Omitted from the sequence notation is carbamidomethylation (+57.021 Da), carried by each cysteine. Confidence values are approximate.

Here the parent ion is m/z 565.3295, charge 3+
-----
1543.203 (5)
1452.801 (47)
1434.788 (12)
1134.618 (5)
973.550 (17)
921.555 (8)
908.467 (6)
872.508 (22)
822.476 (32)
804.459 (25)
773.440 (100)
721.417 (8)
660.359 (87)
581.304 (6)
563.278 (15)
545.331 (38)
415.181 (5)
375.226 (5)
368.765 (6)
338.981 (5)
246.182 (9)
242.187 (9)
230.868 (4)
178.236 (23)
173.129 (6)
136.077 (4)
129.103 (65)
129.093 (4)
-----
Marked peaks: 246.18 (y2+ +VK); 375.23 (y3+ +E); 545.33 (y5+ +GL); 660.36 (y6+ +D); 773.44 (y7+ +L); 872.51 (y8+ +V); 973.55 (y9+ +T); 1452.80 (y14+); 242.19 (b2+ +LK); 822.48 (b8+); 921.56 (b9+ +V); 129.10 (y1-H2O+); 1434.79 (y14-H2O+); 804.46 (b8-H2O+); 415.18 (int. DGLE)
Proposed peptide: LKPPDGLTVLDGLEVK
Confidence: 99%
Modifications: none; Calculated mass: 1692.9662 Da; Explained intensity: 83%; Backbone bonds with an ion: 8 of 15; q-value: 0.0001; Protein's organism: Trichoplusia ni; Order not fixed by the main ion series: L1-K2, P3-L7, G12-L13, V15-K16

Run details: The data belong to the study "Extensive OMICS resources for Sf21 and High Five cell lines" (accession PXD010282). Species in the dataset: Spodoptera frugiperda and Trichoplusia ni. Enzyme used for proteolysis: trypsin. Fragment peaks have been charge-reduced to 1+ wherever their charge could be determined.